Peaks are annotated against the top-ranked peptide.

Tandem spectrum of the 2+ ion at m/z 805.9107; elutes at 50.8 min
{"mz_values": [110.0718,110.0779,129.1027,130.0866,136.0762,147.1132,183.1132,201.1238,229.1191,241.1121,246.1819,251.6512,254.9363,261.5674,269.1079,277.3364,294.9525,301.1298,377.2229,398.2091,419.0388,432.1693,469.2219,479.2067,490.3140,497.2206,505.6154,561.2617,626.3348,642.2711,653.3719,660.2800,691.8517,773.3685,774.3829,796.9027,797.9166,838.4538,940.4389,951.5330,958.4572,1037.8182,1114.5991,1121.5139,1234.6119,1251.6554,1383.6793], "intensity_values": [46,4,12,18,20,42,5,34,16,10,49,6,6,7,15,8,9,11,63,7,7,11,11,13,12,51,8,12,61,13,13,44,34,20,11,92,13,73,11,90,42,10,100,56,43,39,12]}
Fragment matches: 147.1132 -> y1+ +K, 246.1819 -> y2+ +V, 377.2229 -> y3+ +M, 490.3140 -> y4+ +I, 653.3719 -> y5+ +Y, 838.4538 -> y7+ +GQ, 951.5330 -> y8+ +L, 1114.5991 -> y9+ +Y, 1251.6554 -> y10+ +H, 626.3348 -> y10++, 691.8517 -> y11++ +M, 229.1191 -> b2+ +EV, 497.2206 -> b4+ +MH, 660.2800 -> b5+ +Y, 773.3685 -> b6+ +L, 958.4572 -> b8+ +GQ, 1121.5139 -> b9+ +Y, 561.2617 -> b9++, 129.1027 -> y1-H2O+, 130.0866 -> y1-NH3+, 479.2067 -> b4-H2O+, 642.2711 -> b5-H2O+, 940.4389 -> b8-H2O+, 201.1238 -> a2+, 469.2219 -> a4+, 796.9027 -> precursor-H2O++, 241.1121 -> internal MH-CO, 269.1079 -> internal MH, 301.1298 -> internal HY, 432.1693 -> internal MHY, 110.0718 -> immonium H, 136.0762 -> immonium Y
Putative peptide: EVMHYLGQYIMVK, firm, 99%
Modifications: none
Error: +4.5 ppm
Intensity explained: 88%
Source protein: Protein Mdm4 (MDM4, O15151)
Residues: 51-63
Order not shown by the fragments: E1-V2, G7-Q8

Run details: The sample was obtained from Homo sapiens. The sample was digested using trypsin. Note that fragmentation was by HCD.